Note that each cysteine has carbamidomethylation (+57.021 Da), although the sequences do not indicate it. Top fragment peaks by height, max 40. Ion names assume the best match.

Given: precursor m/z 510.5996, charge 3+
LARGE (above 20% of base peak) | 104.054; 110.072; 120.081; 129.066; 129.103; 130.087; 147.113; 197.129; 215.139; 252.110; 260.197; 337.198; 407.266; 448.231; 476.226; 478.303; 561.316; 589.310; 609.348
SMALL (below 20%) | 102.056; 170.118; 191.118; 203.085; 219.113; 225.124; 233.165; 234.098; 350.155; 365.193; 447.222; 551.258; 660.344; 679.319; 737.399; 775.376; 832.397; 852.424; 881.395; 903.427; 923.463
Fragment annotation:
y1 147.113
y2 260.197
y3 407.266
y4 478.303
y5 609.348
y7 737.399
y8 852.424
y9 923.463
y1-H2O 129.103
y1-NH3 130.087
b2-H2O 225.124
b5-H2O 476.226
b6-H2O 589.310
b7-H2O 660.344
b8-H2O 775.376
b9-H2O 832.397
b10-H2O 903.427
a1 102.056
a2 215.139
int GA 129.066
int AF-CO 191.118
int AM 203.085
int AF 219.113
int GGH 252.110
int MAF 350.155
int IGGH 365.193
immonium M 104.054
immonium H 110.072
immonium F 120.081
Matches: {"EIGGHIADGAMAFLK": "99%"}
Mods: none | Formula: C68H108N18O20S | Mass error: +4.0 ppm | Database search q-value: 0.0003

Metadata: The sample: organism: Treponema pedis; material: cell pellet. Cleavage enzyme: trypsin. Analysis was carried out on Q Exactive.